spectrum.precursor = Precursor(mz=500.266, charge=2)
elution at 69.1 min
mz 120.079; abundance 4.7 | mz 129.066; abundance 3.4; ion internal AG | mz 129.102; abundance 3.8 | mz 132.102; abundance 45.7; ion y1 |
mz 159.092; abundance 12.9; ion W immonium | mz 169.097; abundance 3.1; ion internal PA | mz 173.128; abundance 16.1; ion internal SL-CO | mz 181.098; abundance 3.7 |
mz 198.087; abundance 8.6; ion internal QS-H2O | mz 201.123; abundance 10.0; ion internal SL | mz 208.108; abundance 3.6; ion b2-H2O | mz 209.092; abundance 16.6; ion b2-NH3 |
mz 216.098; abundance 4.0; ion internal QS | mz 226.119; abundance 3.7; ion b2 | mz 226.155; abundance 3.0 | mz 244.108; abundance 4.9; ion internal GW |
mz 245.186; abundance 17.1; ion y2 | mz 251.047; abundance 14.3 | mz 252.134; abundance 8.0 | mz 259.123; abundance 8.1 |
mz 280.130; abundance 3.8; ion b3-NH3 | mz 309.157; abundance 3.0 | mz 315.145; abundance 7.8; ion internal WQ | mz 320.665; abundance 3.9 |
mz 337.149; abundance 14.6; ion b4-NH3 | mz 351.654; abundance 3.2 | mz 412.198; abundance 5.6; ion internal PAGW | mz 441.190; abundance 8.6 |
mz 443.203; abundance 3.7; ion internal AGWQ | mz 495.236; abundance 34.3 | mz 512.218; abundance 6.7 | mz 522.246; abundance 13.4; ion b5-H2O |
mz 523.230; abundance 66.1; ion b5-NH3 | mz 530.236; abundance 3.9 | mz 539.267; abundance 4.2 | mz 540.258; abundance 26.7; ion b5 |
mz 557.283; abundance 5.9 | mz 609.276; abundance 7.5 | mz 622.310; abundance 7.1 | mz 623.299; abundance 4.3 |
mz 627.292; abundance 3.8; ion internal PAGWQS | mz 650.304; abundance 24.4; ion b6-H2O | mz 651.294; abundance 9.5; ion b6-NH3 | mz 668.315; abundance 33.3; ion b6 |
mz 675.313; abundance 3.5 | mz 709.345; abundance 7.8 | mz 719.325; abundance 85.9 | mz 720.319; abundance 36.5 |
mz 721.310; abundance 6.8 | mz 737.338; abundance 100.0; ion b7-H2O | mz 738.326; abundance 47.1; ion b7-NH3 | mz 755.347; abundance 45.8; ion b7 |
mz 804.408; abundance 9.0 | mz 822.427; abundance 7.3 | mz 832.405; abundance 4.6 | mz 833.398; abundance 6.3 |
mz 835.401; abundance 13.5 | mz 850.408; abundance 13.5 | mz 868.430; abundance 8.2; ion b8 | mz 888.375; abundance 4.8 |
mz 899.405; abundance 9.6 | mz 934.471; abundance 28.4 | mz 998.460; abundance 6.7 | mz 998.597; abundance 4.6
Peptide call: QPAGWQSLL, confident, 99%
Modifications: none
Calculated monoisotopic mass: 998.5185 Da
Explained intensity: 59%
Bonds covered: 5 of 8
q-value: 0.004
Source protein: Dolichyl-diphosphooligosaccharide--protein glycosyltransferase subunit STT3B (STT3B, Q8TCJ2)
Measured neutral mass: 998.517 Da

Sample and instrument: This sample is of Homo sapiens origin. Sample conditions: strain: C1R.B*07:02; material: B-lymphoblastoid cells; genotype: transfected with HLA-B*07:02; treatment: uninfected; extract: HLA class I peptides immunopurified with W6/32 antibody; fraction: pool 8. Digestion enzyme: none used. Instrument | Q Exactive.